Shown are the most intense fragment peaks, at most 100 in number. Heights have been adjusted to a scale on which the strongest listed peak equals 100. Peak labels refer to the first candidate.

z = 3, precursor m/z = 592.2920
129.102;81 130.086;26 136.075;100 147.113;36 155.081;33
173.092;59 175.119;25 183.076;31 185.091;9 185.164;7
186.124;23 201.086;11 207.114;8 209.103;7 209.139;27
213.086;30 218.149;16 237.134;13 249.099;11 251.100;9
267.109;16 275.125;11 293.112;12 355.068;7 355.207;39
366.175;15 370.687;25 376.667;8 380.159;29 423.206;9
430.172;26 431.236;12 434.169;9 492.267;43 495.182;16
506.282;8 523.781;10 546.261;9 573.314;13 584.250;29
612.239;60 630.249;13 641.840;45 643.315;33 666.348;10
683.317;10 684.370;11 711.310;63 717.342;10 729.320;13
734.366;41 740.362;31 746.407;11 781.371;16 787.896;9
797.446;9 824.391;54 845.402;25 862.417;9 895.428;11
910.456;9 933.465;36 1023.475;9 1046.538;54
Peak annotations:
147.113	y1
218.149	y2
355.207	y3
492.267	y4
734.366	y6
862.417	y7
933.465	y8
1046.538	y9
523.781	y9(2+)
573.314	y10(2+)
641.840	y11(2+)
787.896	y13(2+)
201.086	b2
630.249	b5
729.320	b6
129.102	y1-H2O
130.086	y1-NH3
717.342	y6-NH3
845.402	y7-NH3
423.206	y7-NH3(2+)
183.076	b2-H2O
612.239	b5-H2O
711.310	b6-H2O
824.391	b7-H2O
895.428	b8-H2O
1023.475	b9-H2O
173.092	a2
209.103	HA internal
209.139	HV-CO internal
237.134	HV internal
249.099	EH-H2O internal
267.109	EH internal
275.125	HH internal
293.112	YE internal
366.175	EHV internal
430.172	YEH internal
136.075	Y immonium
Shortlist:
- EAYEHVLAQNQHHAK (confidence 99%)
Modified residues: none
Chemical formula: C77H115N25O24
Backbone bonds with an ion: 11 of 14
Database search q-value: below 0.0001
Protein's organism: Saccharomyces cerevisiae
Observed mass: 1773.854 Da
Residues the ladder does not order: E1-A2, Y3-E4, N10-Q11

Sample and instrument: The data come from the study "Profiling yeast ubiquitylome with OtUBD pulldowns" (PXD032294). The sample originates from Saccharomyces cerevisiae. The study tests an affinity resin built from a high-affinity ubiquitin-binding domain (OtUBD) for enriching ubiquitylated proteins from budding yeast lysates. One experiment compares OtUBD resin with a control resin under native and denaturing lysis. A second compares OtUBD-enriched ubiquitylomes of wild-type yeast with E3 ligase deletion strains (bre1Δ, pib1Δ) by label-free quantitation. Sample conditions: material: whole cell lysate, affinity pulldown eluate; medium: YPD; time: mid-exponential phase. The sample was digested using trypsin. The mass spectrometer was Q Exactive.